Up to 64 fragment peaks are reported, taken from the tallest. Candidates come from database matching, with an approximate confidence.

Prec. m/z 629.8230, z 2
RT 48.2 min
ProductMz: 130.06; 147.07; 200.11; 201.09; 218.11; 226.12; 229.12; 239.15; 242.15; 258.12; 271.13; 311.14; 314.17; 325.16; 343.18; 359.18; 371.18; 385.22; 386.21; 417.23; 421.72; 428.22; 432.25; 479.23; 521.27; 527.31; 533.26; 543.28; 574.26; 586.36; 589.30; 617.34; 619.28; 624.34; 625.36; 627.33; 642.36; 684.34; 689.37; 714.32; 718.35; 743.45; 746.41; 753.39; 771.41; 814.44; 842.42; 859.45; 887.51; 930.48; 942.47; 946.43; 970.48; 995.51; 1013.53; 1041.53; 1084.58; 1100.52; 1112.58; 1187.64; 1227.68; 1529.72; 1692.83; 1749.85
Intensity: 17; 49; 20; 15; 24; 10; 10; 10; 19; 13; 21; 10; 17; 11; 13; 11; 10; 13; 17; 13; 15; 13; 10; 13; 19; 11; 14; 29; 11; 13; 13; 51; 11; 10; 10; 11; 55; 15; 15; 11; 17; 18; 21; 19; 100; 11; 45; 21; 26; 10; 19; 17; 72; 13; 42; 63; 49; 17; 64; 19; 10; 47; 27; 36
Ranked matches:
1. RVEASVEAQAAQ | confident
Modifications: none
Molecular formula: C51H87N17O20
Intensity explained: 46%
Bond coverage: 8 of 11
Labelled peaks:
* 147.07 = y1
* 201.09 = y2-NH3
* 218.11 = y2
* 229.12 = int VE
* 239.15 = b2-NH3
* 385.22 = b3
* 421.72 = b8(2+)
* 521.27 = b10(2+)
* 543.28 = b5
* 624.34 = b6-H2O
* 642.36 = b6
* 753.39 = b7-H2O
* 771.41 = b7
* 814.44 = a8
* 842.42 = b8
* 970.48 = b9
* 1041.53 = b10
* 1084.58 = a11
* 1112.58 = b11

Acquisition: The sample: organism: marine sediment microbial community; material: marine sediment proteome. Peptides were produced with trypsin as the protease. Instrument used: TripleTOF 5600.